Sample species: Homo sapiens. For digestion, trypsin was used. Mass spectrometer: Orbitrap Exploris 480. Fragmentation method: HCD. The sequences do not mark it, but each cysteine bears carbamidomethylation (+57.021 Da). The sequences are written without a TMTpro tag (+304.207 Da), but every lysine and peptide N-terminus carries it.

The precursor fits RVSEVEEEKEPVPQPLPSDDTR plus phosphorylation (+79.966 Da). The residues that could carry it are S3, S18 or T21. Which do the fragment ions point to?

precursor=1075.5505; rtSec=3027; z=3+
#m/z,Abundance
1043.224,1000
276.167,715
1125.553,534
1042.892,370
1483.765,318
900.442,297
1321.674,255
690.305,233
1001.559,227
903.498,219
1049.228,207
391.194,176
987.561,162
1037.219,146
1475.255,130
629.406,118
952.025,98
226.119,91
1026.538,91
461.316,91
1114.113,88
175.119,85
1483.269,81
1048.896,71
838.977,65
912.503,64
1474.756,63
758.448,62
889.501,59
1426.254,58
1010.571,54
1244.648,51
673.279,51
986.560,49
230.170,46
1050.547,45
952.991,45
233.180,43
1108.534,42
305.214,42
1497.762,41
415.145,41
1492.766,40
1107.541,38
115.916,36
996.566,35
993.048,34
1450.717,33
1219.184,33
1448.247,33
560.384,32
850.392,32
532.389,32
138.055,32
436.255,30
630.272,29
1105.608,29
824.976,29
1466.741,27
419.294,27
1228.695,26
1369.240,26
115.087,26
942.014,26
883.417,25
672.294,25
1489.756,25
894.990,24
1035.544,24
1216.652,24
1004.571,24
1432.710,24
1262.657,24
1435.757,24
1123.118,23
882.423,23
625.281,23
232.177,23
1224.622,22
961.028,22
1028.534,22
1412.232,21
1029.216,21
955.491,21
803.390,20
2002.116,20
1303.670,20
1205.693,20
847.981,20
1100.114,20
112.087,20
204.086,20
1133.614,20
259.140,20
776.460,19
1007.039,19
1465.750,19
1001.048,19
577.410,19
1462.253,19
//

Evidence: y8 at 900.442, y10 at 1125.553 and y12 at 1321.674. Fits S3. Does not fit S18. ion(s): y2 at 276.167, y8 at 900.442 and y10 at 1125.553 | fits: S3 | does not fit: T21. Assigned site S3: RVS(+79.97)EVEEEKEPVPQPLPSDDTR.

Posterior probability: 99%
Matched peaks: 112.09 (immonium R-NH3) | 175.12 (y1) | 226.12 (int(PQ)) | 259.14 (y2-NH3) | 276.17 (y2) | 305.21 (cleaved tag) | 391.19 (y3) | 415.15 (int(PSDD)) | 436.26 (int(PQPL)) | 461.32 (b1) | 532.39 (a2) | 560.38 (b2) | 625.28 (int(PLPSDD)) | 629.41 (b3-H3PO4) | 672.29 (y6-H2O) | 673.28 (y6-NH3) | 690.31 (y6) | 758.45 (b4-H3PO4) | 803.39 (y7) | 838.98 (b9-H3PO4²⁺) | 883.42 (y8-NH3) | 900.44 (y8) | 903.50 (b10-H3PO4²⁺) | 942.01 (y14²⁺) | 952.03 (b11-H3PO4²⁺) | 955.49 (b5) | 986.56 (b6-H3PO4) | 1001.56 (b12-H3PO4²⁺) | 1042.89 (prec-H3PO4³⁺) | 1043.22 (prec-H3PO4³⁺ M+1) | 1050.55 (b12²⁺) | 1107.54 (y10-H2O) | 1108.53 (y10-NH3) | 1114.11 (b14-H3PO4²⁺) | 1125.55 (y10) | 1219.18 (b16-H3PO4²⁺) | 1224.62 (y11) | 1244.65 (b8-H3PO4) | 1303.67 (y12-H2O) | 1321.67 (y12) | 1426.25 (b20-H3PO4²⁺) | 1432.71 (y13-H2O) | 1450.72 (y13) | 2002.12 (b12-H3PO4)